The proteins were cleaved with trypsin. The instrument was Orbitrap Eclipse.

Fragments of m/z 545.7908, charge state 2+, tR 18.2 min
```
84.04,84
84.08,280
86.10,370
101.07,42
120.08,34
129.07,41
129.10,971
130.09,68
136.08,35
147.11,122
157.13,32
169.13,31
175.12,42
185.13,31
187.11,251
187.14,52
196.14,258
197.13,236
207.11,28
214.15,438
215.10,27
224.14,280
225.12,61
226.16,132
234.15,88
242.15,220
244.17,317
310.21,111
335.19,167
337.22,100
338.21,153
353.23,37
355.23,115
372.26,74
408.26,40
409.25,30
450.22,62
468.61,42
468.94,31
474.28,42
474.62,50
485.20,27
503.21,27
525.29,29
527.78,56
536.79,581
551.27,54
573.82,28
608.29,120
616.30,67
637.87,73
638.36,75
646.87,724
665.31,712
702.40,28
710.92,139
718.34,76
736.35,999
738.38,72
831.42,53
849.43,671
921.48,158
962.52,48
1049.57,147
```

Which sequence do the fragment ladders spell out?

The 2+ precursor at m/z 545.7908 corresponds to a neutral mass of 1089.567 Da.

Reading from the C-terminal end, the y series starts at water plus a proton (19.018):
y1 147.11: +128.09 = K
y2 234.15: +87.04 = S
y3 335.19: +101.04 = T
y4 450.22: +115.03 = D
y5 551.27: +101.05 = T
y6 608.29: +57.02 = G
y7 665.31: +57.02 = G
y8 736.35: +71.04 = A
y9 849.43: +113.08 = L/I
y10 962.52: +113.09 = L/I
Remaining mass between the last y ion and MH+: 128.05 = Q

Starting from a proton (1.007), the b series reads from the N-terminus:
b2 242.15: +241.14 = a mass that would fit L/I + Q
b3 355.23: +113.08 = L/I

We match the spectrum to QLIAGGTDTSK, calculated mass 1089.567 Da. Note that the steps do not separate L from I.

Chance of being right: 99%
Ions assigned:
y8	736.35
y1-H2O	129.10
y7	665.31
y9	849.43
prec-H2O 2+	536.79
a2	214.15
imm L/I	86.10
b2-H2O	224.14
imm K-NH3	84.08
b2	242.15
y3	335.19
b3-NH3	338.21
y1	147.11
y6	608.29
b3	355.23
b3-H2O	337.22
y2	234.15
imm Q-NH3	84.04
y8-H2O	718.34
b8-H2O	738.38
y1-NH3	130.09
y4	450.22
b2-NH3	225.12
y5	551.27
y9-H2O	831.42
y10	962.52
a1	101.07
internal-AG	129.07
b4-H2O	408.26
internal-IA-CO	157.13
internal-IA	185.13
b4-NH3	409.25